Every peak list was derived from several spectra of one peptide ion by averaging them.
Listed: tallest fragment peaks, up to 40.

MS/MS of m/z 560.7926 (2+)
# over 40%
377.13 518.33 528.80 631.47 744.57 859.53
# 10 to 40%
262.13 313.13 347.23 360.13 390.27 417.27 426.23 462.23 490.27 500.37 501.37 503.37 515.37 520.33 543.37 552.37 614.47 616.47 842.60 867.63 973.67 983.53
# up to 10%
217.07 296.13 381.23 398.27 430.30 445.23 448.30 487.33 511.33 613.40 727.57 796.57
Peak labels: 417.27 (y3+ +NRK), 518.33 (y4+ +T), 631.47 (y5+ +L), 744.57 (y6+ +L), 859.53 (y7+ +D), 430.30 (y7++), 973.67 (y8+ +N), 487.33 (y8++), 262.13 (b2+ +M(ox)N), 377.13 (b3+ +D), 490.27 (b4+ +L), 500.37 (y4-H2O+), 613.40 (y5-H2O+), 360.13 (b3-NH3+), 462.23 (a4+)
Best candidate: M(ox)NDLLTNRK
Chance of being right: 99%
Modified residues: oxidation on M1; Explained intensity: 58%; Bonds covered: 6 of 8

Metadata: Biological source: Rattus norvegicus. Which fragmentation method? CID. The fragment scans are low resolution (about ±0.5 m/z).